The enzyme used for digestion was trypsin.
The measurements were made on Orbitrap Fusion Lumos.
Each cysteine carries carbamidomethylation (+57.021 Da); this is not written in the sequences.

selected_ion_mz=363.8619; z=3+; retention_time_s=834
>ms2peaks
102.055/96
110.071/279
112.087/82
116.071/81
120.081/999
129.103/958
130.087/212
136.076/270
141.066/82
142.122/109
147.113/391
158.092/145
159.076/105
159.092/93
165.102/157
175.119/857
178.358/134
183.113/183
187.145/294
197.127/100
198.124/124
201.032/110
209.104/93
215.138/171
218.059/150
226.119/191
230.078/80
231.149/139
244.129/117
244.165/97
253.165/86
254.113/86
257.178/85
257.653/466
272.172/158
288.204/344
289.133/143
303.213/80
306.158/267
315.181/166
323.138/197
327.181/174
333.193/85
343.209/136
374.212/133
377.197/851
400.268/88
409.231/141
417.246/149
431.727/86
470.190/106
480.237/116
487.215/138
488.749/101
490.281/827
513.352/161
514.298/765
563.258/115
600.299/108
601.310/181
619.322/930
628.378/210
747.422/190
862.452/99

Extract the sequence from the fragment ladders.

From precursor m/z 363.8619 and charge 3+, the neutral mass comes to 1088.564 Da.

y series read C-terminus first; origin at water plus a proton (19.018):
y1 175.119: +156.101 = R
y2 306.158: +131.039 = M
y3 377.197: +71.039 = A
y4 490.281: +113.084 = L/I
y5 619.322: +129.041 = E
y6 747.422: +128.100 = K
y7 862.452: +115.030 = D
From the last y ion up to MH+: 227.12 = a gap, perhaps A + R, or L/I + N, or Q + V

So far the sequence reads {227.12}DKELAMR, with masses in place of the unread parts. I and L are not distinguished.

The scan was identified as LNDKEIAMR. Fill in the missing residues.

227.12 = LN (calculated 227.127)
Its calculated mass is 1088.565 Da, and the precursor gives 1088.564.

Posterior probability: 99%
Peak annotations: 102.055 is Imm-E | 112.087 is Imm-R-NH3 | 158.092 is y(1)-NH3 | 175.119 is y(1) | 289.133 is y(2)-NH3 | 306.158 is y(2) | 374.212 is y(6)^2 | 377.197 is y(3) | 431.727 is y(7)^2 | 480.237 is y(8)-NH3^2 | 487.215 is internal-NDKE | 488.749 is y(8)^2 | 490.281 is y(4) | 600.299 is b(5) | 601.310 is y(5)-H2O | 619.322 is y(5) | 747.422 is y(6) | 862.452 is y(7)